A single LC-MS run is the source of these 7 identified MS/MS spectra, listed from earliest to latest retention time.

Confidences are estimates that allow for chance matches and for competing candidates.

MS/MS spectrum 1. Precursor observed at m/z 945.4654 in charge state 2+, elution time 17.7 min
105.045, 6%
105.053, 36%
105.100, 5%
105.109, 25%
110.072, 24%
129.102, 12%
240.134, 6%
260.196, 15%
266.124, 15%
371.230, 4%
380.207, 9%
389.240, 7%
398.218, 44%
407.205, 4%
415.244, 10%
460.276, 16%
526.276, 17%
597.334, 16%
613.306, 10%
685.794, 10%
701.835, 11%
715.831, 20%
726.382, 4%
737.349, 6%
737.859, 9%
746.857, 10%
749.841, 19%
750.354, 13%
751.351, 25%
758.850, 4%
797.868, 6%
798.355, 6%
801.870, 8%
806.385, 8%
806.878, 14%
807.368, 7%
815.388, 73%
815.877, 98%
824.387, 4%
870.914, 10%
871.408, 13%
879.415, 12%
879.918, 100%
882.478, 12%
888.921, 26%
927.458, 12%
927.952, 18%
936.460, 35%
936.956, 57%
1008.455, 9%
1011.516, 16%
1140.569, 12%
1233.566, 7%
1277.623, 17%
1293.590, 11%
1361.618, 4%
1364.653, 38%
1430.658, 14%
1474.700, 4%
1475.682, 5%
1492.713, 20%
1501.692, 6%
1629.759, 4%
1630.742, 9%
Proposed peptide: FLHQSHEEREHAEKL, near certain, 99%
Mass error: -0.9 ppm | Cleavages seen: 13 of 14 | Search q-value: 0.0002
Ions assigned:
105.045, 6% [?]
105.053, 36% [?]
105.100, 5% [?]
105.109, 25% [?]
110.072, 24% [immonium H]
129.102, 12% [?]
240.134, 6% [?]
260.196, 15% [y2]
266.124, 15% [int(HQ)]
371.230, 4% [y3-H2O]
380.207, 9% [b3-H2O]
389.240, 7% [y3]
398.218, 44% [b3]
407.205, 4% [?]
415.244, 10% [?]
460.276, 16% [y4]
526.276, 17% [b4]
597.334, 16% [y5]
613.306, 10% [b5]
685.794, 10% [?]
701.835, 11% [?]
715.831, 20% [b11^2+]
726.382, 4% [y6]
737.349, 6% [?]
737.859, 9% [y12-H2O^2+]
746.857, 10% [y12^2+]
749.841, 19% [?]
750.354, 13% [b6]
751.351, 25% [b12^2+]
758.850, 4% [?]
797.868, 6% [?]
798.355, 6% [?]
801.870, 8% [?]
806.385, 8% [y13-H2O^2+]
806.878, 14% [b13-H2O^2+]
807.368, 7% [b13-NH3^2+]
815.388, 73% [y13^2+]
815.877, 98% [b13^2+]
824.387, 4% [?]
870.914, 10% [b14-H2O^2+]
871.408, 13% [b14-NH3^2+]
879.415, 12% [b7]
879.918, 100% [b14^2+]
882.478, 12% [y7]
888.921, 26% [?]
927.458, 12% [?]
927.952, 18% [?]
936.460, 35% [prec-H2O^2+]
936.956, 57% [prec-NH3^2+]
1008.455, 9% [b8]
1011.516, 16% [y8]
1140.569, 12% [y9]
1233.566, 7% [?]
1277.623, 17% [y10]
1293.590, 11% [b10]
1361.618, 4% [?]
1364.653, 38% [y11]
1430.658, 14% [b11]
1474.700, 4% [y12-H2O]
1475.682, 5% [y12-NH3]
1492.713, 20% [y12]
1501.692, 6% [b12]
1629.759, 4% [y13]
1630.742, 9% [b13]

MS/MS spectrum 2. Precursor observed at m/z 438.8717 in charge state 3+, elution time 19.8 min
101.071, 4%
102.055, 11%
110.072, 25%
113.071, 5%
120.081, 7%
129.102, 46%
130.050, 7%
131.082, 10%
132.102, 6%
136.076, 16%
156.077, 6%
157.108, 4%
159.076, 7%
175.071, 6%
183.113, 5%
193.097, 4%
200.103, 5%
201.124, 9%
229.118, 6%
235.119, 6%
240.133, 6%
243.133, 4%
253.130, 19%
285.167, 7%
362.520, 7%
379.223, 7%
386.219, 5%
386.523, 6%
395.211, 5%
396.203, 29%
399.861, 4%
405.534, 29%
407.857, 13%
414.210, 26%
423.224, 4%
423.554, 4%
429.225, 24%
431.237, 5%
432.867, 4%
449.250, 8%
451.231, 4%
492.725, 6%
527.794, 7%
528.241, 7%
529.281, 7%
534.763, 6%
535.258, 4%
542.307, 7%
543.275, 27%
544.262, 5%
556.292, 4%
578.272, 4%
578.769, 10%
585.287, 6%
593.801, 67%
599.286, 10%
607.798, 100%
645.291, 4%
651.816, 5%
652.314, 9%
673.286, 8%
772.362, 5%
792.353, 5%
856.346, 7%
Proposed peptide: GTTAKEEM[Oxidation]ERF, very likely, 90%
Mass error: +0.8 ppm | Cleavages seen: 5 of 10 | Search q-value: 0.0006
Ions assigned:
101.071, 4% [?]
102.055, 11% [immonium E]
110.072, 25% [?]
113.071, 5% [?]
120.081, 7% [immonium F]
129.102, 46% [?]
130.050, 7% [?]
131.082, 10% [a2]
132.102, 6% [?]
136.076, 16% [?]
156.077, 6% [?]
157.108, 4% [?]
159.076, 7% [b2]
175.071, 6% [?]
183.113, 5% [?]
193.097, 4% [?]
200.103, 5% [?]
201.124, 9% [?]
229.118, 6% [?]
235.119, 6% [?]
240.133, 6% [?]
243.133, 4% [?]
253.130, 19% [?]
285.167, 7% [?]
362.520, 7% [?]
379.223, 7% [?]
386.219, 5% [?]
386.523, 6% [?]
395.211, 5% [?]
396.203, 29% [?]
399.861, 4% [?]
405.534, 29% [?]
407.857, 13% [?]
414.210, 26% [?]
423.224, 4% [?]
423.554, 4% [?]
429.225, 24% [?]
431.237, 5% [?]
432.867, 4% [prec-H2O^3+]
449.250, 8% [?]
451.231, 4% [y3]
492.725, 6% [y7^2+]
527.794, 7% [?]
528.241, 7% [y8^2+]
529.281, 7% [?]
534.763, 6% [?]
535.258, 4% [?]
542.307, 7% [?]
543.275, 27% [?]
544.262, 5% [?]
556.292, 4% [?]
578.272, 4% [?]
578.769, 10% [y9^2+]
585.287, 6% [?]
593.801, 67% [?]
599.286, 10% [?]
607.798, 100% [?]
645.291, 4% [?]
651.816, 5% [?]
652.314, 9% [?]
673.286, 8% [?]
772.362, 5% [?]
792.353, 5% [y6-CH4SO]
856.346, 7% [y6]

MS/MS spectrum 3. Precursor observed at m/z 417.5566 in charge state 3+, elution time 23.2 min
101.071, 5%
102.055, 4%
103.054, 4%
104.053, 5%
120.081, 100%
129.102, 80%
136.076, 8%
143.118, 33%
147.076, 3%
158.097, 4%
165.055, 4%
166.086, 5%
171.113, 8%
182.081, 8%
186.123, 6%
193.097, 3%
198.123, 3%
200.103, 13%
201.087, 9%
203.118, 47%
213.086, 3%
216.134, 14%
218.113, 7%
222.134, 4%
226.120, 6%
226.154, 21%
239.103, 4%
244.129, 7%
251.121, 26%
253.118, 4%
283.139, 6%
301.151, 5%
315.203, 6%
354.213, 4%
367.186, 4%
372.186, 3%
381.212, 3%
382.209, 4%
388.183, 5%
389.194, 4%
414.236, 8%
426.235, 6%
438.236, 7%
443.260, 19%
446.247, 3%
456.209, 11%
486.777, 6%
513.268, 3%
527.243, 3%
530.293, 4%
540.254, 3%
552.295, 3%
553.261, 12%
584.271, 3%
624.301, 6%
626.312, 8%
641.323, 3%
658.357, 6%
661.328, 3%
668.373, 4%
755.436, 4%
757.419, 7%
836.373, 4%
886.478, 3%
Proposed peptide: FMSKVTNPKQA, near certain, 99%
Mass error: -0.7 ppm | Cleavages seen: 6 of 10 | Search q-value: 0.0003
Ions assigned:
101.071, 5% [immonium Q]
102.055, 4% [?]
103.054, 4% [?]
104.053, 5% [immonium M]
120.081, 100% [immonium F]
129.102, 80% [?]
136.076, 8% [?]
143.118, 33% [?]
147.076, 3% [?]
158.097, 4% [?]
165.055, 4% [?]
166.086, 5% [?]
171.113, 8% [?]
182.081, 8% [?]
186.123, 6% [?]
193.097, 3% [?]
198.123, 3% [?]
200.103, 13% [y2-H2O]
201.087, 9% [y2-NH3]
203.118, 47% [?]
213.086, 3% [?]
216.134, 14% [?]
218.113, 7% [y2]
222.134, 4% [y4^2+]
226.120, 6% [?]
226.154, 21% [?]
239.103, 4% [?]
244.129, 7% [?]
251.121, 26% [a2]
253.118, 4% [?]
283.139, 6% [?]
301.151, 5% [?]
315.203, 6% [int(SKV)]
354.213, 4% [int(PKQ)]
367.186, 4% [?]
372.186, 3% [?]
381.212, 3% [?]
382.209, 4% [?]
388.183, 5% [?]
389.194, 4% [?]
414.236, 8% [?]
426.235, 6% [y4-NH3]
438.236, 7% [?]
443.260, 19% [y4]
446.247, 3% [?]
456.209, 11% [?]
486.777, 6% [y9^2+]
513.268, 3% [?]
527.243, 3% [?]
530.293, 4% [?]
540.254, 3% [?]
552.295, 3% [y10^2+]
553.261, 12% [?]
584.271, 3% [?]
624.301, 6% [?]
626.312, 8% [?]
641.323, 3% [y6-NH3]
658.357, 6% [y6]
661.328, 3% [?]
668.373, 4% [?]
755.436, 4% [?]
757.419, 7% [y7]
836.373, 4% [?]
886.478, 3% [?]

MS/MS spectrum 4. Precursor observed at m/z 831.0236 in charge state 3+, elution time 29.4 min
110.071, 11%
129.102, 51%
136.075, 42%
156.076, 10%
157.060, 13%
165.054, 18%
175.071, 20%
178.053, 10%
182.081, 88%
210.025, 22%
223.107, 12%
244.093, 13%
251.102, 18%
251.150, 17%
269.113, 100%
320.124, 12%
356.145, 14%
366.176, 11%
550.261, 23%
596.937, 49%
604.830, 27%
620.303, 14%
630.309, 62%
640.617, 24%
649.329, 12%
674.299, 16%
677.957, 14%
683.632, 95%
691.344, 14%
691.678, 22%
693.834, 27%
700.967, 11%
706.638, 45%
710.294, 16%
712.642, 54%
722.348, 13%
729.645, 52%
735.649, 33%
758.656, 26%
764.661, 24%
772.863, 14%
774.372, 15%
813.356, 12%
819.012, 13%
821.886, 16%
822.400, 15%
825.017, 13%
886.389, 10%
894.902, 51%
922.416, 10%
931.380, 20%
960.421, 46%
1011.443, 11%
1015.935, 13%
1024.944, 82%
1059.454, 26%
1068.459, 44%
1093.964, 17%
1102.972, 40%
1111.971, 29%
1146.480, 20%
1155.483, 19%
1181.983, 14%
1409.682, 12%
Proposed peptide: KGLSEDTRSTSSHGTDEMESSSY, near certain, 99%
Mass error: +1.5 ppm | Cleavages seen: 12 of 22 | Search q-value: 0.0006
Ions assigned:
110.071, 11% [immonium H]
129.102, 51% [?]
136.075, 42% [immonium Y]
156.076, 10% [?]
157.060, 13% [int(SS-H2O)]
165.054, 18% [?]
175.071, 20% [int(SS)]
178.053, 10% [?]
182.081, 88% [y1]
210.025, 22% [?]
223.107, 12% [?]
244.093, 13% [?]
251.102, 18% [y2-H2O]
251.150, 17% [?]
269.113, 100% [y2]
320.124, 12% [?]
356.145, 14% [y3]
366.176, 11% [b7^2+]
550.261, 23% [?]
596.937, 49% [?]
604.830, 27% [?]
620.303, 14% [?]
630.309, 62% [b6]
640.617, 24% [?]
649.329, 12% [?]
674.299, 16% [?]
677.957, 14% [?]
683.632, 95% [?]
691.344, 14% [?]
691.678, 22% [?]
693.834, 27% [b13^2+]
700.967, 11% [?]
706.638, 45% [?]
710.294, 16% [?]
712.642, 54% [?]
722.348, 13% [b14^2+]
729.645, 52% [?]
735.649, 33% [?]
758.656, 26% [?]
764.661, 24% [?]
772.863, 14% [b15^2+]
774.372, 15% [?]
813.356, 12% [?]
819.012, 13% [?]
821.886, 16% [?]
822.400, 15% [?]
825.017, 13% [prec-H2O^3+]
886.389, 10% [b17-NH3^2+]
894.902, 51% [b17^2+]
922.416, 10% [?]
931.380, 20% [y17^2+]
960.421, 46% [b18^2+]
1011.443, 11% [?]
1015.935, 13% [b19-H2O^2+]
1024.944, 82% [b19^2+]
1059.454, 26% [b20-H2O^2+]
1068.459, 44% [b20^2+]
1093.964, 17% [?]
1102.972, 40% [b21-H2O^2+]
1111.971, 29% [b21^2+]
1146.480, 20% [b22-H2O^2+]
1155.483, 19% [b22^2+]
1181.983, 14% [y22^2+]
1409.682, 12% [?]

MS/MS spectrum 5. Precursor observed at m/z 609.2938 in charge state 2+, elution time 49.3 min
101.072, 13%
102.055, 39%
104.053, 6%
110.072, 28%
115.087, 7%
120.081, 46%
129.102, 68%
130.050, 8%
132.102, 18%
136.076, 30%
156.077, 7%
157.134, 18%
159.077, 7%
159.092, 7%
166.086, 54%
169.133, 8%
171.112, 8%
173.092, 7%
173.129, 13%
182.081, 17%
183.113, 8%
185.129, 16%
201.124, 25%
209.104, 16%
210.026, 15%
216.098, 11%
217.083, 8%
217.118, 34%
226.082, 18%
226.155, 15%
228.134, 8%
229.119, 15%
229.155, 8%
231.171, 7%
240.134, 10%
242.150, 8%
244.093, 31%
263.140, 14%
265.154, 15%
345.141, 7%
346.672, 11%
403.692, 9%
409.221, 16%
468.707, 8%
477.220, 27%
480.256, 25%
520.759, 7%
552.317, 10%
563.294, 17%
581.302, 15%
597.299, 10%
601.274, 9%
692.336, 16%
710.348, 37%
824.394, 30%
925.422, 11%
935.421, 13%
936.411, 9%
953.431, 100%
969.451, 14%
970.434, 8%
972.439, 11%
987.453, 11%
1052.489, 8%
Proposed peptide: HATVATENEVF, near certain, 99%
Mass error: +0.5 ppm | Cleavages seen: 8 of 10 | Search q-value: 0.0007
Ions assigned:
101.072, 13% [?]
102.055, 39% [immonium E]
104.053, 6% [?]
110.072, 28% [immonium H]
115.087, 7% [?]
120.081, 46% [immonium F]
129.102, 68% [?]
130.050, 8% [?]
132.102, 18% [?]
136.076, 30% [?]
156.077, 7% [?]
157.134, 18% [?]
159.077, 7% [?]
159.092, 7% [?]
166.086, 54% [y1]
169.133, 8% [?]
171.112, 8% [int(VA)]
173.092, 7% [int(AT)]
173.129, 13% [int(TV-CO)]
182.081, 17% [?]
183.113, 8% [int(TV-H2O)]
185.129, 16% [?]
201.124, 25% [int(TV)]
209.104, 16% [b2]
210.026, 15% [?]
216.098, 11% [int(EN-CO)]
217.083, 8% [?]
217.118, 34% [?]
226.082, 18% [int(EN-H2O)]
226.155, 15% [?]
228.134, 8% [?]
229.119, 15% [int(EV)]
229.155, 8% [?]
231.171, 7% [?]
240.134, 10% [?]
242.150, 8% [?]
244.093, 31% [int(EN)]
263.140, 14% [?]
265.154, 15% [y2]
345.141, 7% [int(TEN)]
346.672, 11% [b7-H2O^2+]
403.692, 9% [b8-H2O^2+]
409.221, 16% [b4]
468.707, 8% [b9-NH3^2+]
477.220, 27% [b9^2+]
480.256, 25% [b5]
520.759, 7% [?]
552.317, 10% [?]
563.294, 17% [b6-H2O]
581.302, 15% [b6]
597.299, 10% [?]
601.274, 9% [?]
692.336, 16% [b7-H2O]
710.348, 37% [b7]
824.394, 30% [b8]
925.422, 11% [?]
935.421, 13% [b9-H2O]
936.411, 9% [b9-NH3]
953.431, 100% [b9]
969.451, 14% [?]
970.434, 8% [?]
972.439, 11% [?]
987.453, 11% [?]
1052.489, 8% [?]

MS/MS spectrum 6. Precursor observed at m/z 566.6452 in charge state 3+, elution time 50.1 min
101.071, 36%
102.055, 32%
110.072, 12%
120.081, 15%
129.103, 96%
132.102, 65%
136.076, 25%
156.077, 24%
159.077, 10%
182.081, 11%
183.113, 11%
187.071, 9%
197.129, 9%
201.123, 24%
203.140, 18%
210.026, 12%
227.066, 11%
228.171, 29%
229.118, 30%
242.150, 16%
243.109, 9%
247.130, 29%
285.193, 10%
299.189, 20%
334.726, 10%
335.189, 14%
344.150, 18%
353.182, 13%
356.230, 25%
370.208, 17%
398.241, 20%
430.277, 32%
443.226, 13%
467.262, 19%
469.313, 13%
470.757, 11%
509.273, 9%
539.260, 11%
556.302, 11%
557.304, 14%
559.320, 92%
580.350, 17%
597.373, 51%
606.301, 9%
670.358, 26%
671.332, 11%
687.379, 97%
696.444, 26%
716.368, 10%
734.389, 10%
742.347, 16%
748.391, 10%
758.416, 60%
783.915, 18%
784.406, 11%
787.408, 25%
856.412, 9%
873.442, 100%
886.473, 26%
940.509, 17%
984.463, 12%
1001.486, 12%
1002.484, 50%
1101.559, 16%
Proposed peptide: VKQLQVEDAQERAAL, near certain, 99%
Mass error: +1.7 ppm | Cleavages seen: 12 of 14 | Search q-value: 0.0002
Ions assigned:
101.071, 36% [immonium Q]
102.055, 32% [immonium E]
110.072, 12% [?]
120.081, 15% [?]
129.103, 96% [?]
132.102, 65% [y1]
136.076, 25% [?]
156.077, 24% [?]
159.077, 10% [int(DA-CO)]
182.081, 11% [?]
183.113, 11% [?]
187.071, 9% [int(DA)]
197.129, 9% [?]
201.123, 24% [int(VE-CO)]
203.140, 18% [y2]
210.026, 12% [?]
227.066, 11% [?]
228.171, 29% [b2]
229.118, 30% [int(VE)]
242.150, 16% [int(QL)]
243.109, 9% [?]
247.130, 29% [?]
285.193, 10% [?]
299.189, 20% [b5^2+]
334.726, 10% [?]
335.189, 14% [y6-H2O^2+]
344.150, 18% [?]
353.182, 13% [?]
356.230, 25% [b3]
370.208, 17% [int(QLQ)]
398.241, 20% [?]
430.277, 32% [y4]
443.226, 13% [?]
467.262, 19% [?]
469.313, 13% [b4]
470.757, 11% [b8^2+]
509.273, 9% [?]
539.260, 11% [?]
556.302, 11% [?]
557.304, 14% [?]
559.320, 92% [y5]
580.350, 17% [b5-NH3]
597.373, 51% [b5]
606.301, 9% [y11-H2O^2+]
670.358, 26% [y6-NH3]
671.332, 11% [?]
687.379, 97% [y6]
696.444, 26% [b6]
716.368, 10% [?]
734.389, 10% [?]
742.347, 16% [?]
748.391, 10% [b13^2+]
758.416, 60% [y7]
783.915, 18% [b14^2+]
784.406, 11% [?]
787.408, 25% [?]
856.412, 9% [y8-NH3]
873.442, 100% [y8]
886.473, 26% [?]
940.509, 17% [b8]
984.463, 12% [?]
1001.486, 12% [?]
1002.484, 50% [y9]
1101.559, 16% [y10]

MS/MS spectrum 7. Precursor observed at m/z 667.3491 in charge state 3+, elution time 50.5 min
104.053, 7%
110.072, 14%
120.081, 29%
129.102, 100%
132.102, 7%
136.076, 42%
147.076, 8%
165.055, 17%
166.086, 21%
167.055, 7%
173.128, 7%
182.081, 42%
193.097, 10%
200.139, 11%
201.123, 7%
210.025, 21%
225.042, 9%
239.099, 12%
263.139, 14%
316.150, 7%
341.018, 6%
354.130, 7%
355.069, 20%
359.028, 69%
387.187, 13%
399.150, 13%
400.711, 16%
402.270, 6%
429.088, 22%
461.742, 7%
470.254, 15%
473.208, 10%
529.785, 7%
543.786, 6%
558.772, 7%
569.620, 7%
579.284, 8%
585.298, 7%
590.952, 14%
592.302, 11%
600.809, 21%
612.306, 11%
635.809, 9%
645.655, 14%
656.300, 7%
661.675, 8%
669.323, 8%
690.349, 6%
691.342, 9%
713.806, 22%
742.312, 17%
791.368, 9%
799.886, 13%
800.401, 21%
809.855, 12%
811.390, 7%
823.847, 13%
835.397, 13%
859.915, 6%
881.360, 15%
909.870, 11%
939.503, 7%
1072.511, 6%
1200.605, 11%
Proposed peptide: KGTVRPANDFNPDADAKAL, very likely, 90%
Mass error: +6.6 ppm | Cleavages seen: 6 of 18 | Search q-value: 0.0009
Ions assigned:
104.053, 7% [?]
110.072, 14% [?]
120.081, 29% [immonium F]
129.102, 100% [?]
132.102, 7% [y1]
136.076, 42% [?]
147.076, 8% [?]
165.055, 17% [?]
166.086, 21% [?]
167.055, 7% [?]
173.128, 7% [?]
182.081, 42% [?]
193.097, 10% [?]
200.139, 11% [?]
201.123, 7% [?]
210.025, 21% [?]
225.042, 9% [?]
239.099, 12% [?]
263.139, 14% [?]
316.150, 7% [?]
341.018, 6% [?]
354.130, 7% [?]
355.069, 20% [?]
359.028, 69% [?]
387.187, 13% [?]
399.150, 13% [int(PDAD)]
400.711, 16% [y8^2+]
402.270, 6% [y4]
429.088, 22% [?]
461.742, 7% [b9-NH3^2+]
470.254, 15% [b9^2+]
473.208, 10% [?]
529.785, 7% [?]
543.786, 6% [b10^2+]
558.772, 7% [?]
569.620, 7% [?]
579.284, 8% [?]
585.298, 7% [?]
590.952, 14% [?]
592.302, 11% [b11-NH3^2+]
600.809, 21% [b11^2+]
612.306, 11% [?]
635.809, 9% [?]
645.655, 14% [?]
656.300, 7% [?]
661.675, 8% [prec-NH3^3+]
669.323, 8% [?]
690.349, 6% [?]
691.342, 9% [?]
713.806, 22% [?]
742.312, 17% [?]
791.368, 9% [b15-NH3^2+]
799.886, 13% [b15^2+]
800.401, 21% [?]
809.855, 12% [?]
811.390, 7% [?]
823.847, 13% [?]
835.397, 13% [b16^2+]
859.915, 6% [?]
881.360, 15% [?]
909.870, 11% [?]
939.503, 7% [b9]
1072.511, 6% [?]
1200.605, 11% [b11]

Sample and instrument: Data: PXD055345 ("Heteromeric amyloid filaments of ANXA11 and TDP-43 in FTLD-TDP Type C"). Source species: Homo sapiens. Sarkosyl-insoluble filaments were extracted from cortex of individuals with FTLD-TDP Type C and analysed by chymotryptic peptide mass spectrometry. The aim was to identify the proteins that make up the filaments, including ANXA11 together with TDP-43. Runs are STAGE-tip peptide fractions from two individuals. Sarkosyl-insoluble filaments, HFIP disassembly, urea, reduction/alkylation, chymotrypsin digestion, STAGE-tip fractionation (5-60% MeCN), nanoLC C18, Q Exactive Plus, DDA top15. Experimental condition: material: prefrontal cortex, sarkosyl-insoluble filament extract; clinical group: FTLD-TDP type C; extract: sarkosyl-insoluble, chymotrypsin digest; fraction: 1. The protease here was chymotrypsin. Fragmentation: HCD; instrument: Q Exactive Plus.